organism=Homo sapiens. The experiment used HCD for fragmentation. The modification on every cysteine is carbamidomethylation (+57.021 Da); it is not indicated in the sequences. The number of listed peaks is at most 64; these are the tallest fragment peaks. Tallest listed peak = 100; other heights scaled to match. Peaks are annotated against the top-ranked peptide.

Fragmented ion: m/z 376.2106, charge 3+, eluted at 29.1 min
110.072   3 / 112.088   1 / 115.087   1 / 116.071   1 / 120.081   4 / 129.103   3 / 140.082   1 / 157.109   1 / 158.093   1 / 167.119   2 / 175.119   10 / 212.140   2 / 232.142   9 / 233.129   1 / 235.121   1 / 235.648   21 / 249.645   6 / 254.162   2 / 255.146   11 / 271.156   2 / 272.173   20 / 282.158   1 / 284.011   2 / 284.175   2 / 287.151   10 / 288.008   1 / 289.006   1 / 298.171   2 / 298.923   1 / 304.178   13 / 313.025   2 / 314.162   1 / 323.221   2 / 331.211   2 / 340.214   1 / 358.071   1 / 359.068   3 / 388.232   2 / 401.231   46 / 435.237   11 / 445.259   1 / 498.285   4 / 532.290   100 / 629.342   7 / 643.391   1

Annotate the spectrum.
y1 +R at 175.119, y2 +P at 272.173, y3 +Y at 435.237, y4 +P at 532.290, y5 +P at 629.342, b2 +FR at 304.178, b3 +P at 401.231, b4 +P at 498.285, b4^2+ at 249.645, b5^2+ +P at 298.171, y1-H2O at 157.109, y1-NH3 at 158.093, y2-H2O at 254.162, y2-NH3 at 255.146, b2-NH3 at 287.151, imm R-NH3 at 112.088, imm F at 120.081

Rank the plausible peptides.
FRPPPPYPR
P(correct): 99%

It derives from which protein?
Tyrosine-protein phosphatase non-receptor type 14 (PTPN14, Q15678), residues 564 to 572.

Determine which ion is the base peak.
For m/z 532.290, the assignment is y4: the last 4 residues (PYPR), charge 1+.

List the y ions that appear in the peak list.
y1, y2, y3, y4 and y5.

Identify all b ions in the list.
b2, b3, b4 and b5.